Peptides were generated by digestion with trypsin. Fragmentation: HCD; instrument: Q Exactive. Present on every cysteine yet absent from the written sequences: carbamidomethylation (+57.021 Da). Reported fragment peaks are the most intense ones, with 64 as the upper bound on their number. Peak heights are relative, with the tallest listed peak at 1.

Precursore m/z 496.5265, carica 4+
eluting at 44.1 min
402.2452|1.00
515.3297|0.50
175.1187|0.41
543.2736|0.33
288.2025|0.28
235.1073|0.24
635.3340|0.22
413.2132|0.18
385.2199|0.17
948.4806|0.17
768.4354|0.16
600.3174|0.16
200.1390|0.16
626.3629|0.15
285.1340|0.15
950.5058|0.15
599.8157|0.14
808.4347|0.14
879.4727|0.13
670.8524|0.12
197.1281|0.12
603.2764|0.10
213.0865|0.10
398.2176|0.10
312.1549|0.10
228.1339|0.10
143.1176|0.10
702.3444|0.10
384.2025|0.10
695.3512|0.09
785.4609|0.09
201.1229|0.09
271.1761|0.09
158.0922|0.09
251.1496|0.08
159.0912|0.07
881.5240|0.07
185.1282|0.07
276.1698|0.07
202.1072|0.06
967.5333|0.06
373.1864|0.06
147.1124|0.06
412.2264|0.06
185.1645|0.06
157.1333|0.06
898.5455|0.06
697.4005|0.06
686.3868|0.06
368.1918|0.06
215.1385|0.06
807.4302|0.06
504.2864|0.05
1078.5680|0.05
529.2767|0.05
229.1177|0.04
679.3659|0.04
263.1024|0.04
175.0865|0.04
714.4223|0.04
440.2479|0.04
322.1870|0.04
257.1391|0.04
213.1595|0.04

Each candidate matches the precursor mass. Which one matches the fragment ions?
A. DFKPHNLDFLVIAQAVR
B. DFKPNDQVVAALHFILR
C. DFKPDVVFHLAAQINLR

C, peptide DFKPDVVFHLAAQINLR. The b and y ion matches total 2 for A, 3 for B and 15 for C.

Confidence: 0.99
Annotation: 157.13 [int LA-CO]; 158.09 [y1-NH3]; 175.12 [y1]; 185.13 [int LA]; 200.14 [int IN-CO]; 213.09 [int PD]; 228.13 [int IN]; 235.11 [a2]; 251.15 [int HL]; 257.14 [int FH-CO]; 263.10 [b2]; 271.18 [y2-NH3]; 276.17 [int FK]; 285.13 [int FH]; 288.20 [y2]; 312.15 [int PDV]; 322.19 [int HLA]; 373.19 [b3-H2O]; 384.20 [int VFH]; 385.22 [y3-NH3]; 398.22 [int FHL]; 402.25 [y3]; 440.25 [int KPDV]; 515.33 [y4]; 543.27 [b9²⁺]; 599.82 [b10²⁺]; 600.32 [b10²⁺ isotope]; 603.28 [b5]; 626.36 [y5-NH3]; 635.33 [b11²⁺]; 670.85 [b12²⁺]; 695.35 [int PDVVFH]; 697.40 [y6-NH3]; 702.34 [b6]; 714.42 [y6]; 768.44 [y7-NH3]; 785.46 [y7]; 881.52 [y8-NH3]; 898.55 [y8]; 948.48 [b8]